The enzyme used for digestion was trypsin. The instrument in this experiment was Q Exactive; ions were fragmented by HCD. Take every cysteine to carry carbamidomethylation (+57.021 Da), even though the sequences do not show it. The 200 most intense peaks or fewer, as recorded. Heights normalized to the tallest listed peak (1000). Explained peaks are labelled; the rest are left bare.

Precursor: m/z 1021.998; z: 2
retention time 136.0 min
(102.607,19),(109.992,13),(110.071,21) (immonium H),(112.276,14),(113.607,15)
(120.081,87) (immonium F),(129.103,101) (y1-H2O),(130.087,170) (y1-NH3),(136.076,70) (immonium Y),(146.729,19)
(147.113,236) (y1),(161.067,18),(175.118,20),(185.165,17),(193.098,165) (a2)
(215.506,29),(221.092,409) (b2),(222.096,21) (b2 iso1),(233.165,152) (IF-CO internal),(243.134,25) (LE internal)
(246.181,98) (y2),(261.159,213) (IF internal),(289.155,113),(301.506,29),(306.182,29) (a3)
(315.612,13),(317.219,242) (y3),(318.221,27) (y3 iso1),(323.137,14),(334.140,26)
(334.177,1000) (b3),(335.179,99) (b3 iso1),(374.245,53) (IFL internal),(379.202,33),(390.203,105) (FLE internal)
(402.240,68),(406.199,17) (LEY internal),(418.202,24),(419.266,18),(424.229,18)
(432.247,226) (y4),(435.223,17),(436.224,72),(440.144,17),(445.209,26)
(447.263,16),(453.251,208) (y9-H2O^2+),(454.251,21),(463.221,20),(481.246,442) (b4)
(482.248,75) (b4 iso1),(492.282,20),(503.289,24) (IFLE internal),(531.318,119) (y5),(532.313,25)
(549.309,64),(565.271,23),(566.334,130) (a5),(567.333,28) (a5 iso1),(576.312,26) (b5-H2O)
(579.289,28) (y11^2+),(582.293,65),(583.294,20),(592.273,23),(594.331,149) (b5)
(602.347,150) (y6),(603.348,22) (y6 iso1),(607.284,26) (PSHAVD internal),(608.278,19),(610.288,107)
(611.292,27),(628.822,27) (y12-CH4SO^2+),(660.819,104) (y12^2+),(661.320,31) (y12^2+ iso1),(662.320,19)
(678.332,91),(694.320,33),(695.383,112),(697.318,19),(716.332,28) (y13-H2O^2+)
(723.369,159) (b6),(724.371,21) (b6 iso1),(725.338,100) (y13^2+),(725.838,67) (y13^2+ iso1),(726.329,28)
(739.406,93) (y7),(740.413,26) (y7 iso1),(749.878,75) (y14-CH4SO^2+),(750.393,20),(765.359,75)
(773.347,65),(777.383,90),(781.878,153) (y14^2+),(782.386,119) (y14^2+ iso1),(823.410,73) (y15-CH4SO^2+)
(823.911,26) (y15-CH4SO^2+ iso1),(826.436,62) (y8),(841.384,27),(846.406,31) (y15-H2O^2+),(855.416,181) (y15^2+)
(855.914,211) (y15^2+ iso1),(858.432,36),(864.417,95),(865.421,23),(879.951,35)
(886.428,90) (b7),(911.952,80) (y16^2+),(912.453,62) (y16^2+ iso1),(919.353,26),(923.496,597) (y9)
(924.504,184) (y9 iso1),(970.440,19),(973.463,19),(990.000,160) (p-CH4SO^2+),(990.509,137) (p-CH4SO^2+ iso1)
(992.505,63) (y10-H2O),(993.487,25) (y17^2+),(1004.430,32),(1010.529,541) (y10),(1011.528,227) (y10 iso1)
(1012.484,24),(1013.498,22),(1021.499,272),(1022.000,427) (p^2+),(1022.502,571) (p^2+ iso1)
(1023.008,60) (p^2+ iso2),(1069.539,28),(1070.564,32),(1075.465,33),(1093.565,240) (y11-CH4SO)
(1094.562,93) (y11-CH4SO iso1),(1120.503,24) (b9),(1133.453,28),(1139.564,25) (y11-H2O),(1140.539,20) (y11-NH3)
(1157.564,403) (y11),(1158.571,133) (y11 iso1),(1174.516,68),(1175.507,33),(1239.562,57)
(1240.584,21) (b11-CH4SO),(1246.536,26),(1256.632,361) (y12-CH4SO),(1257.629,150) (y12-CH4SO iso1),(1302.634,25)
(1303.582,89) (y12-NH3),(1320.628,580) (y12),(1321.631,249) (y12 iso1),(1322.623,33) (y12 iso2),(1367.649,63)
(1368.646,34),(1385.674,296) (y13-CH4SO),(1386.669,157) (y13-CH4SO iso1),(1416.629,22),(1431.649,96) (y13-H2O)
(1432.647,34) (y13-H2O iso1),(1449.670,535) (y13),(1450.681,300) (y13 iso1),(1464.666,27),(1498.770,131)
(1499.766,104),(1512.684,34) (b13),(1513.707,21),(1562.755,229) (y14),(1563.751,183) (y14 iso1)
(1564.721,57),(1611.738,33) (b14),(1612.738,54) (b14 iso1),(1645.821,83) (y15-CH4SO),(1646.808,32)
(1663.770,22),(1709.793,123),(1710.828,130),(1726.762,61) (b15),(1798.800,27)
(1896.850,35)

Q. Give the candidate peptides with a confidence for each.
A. GYIFLEYM[+15.9949]SPSHAVDAVK (0.99)

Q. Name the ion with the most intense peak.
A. m/z: 334.177 | Ion: b3 | Description: the first 3 residues (GYI), charge 1+

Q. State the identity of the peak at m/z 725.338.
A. m/z: 725.338 | Ion: y13^2+ | Description: the last 13 residues (EYMSPSHAVDAVK), charge 2+

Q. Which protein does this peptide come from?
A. Eukaryotic translation initiation factor 3 subunit B (EIF3B, A0A8V0ZC55, Gallus gallus), residues 215 to 232.

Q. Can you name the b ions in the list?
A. b2, b3, b4, b5, b6, b7, b9, b13, b14 and b15.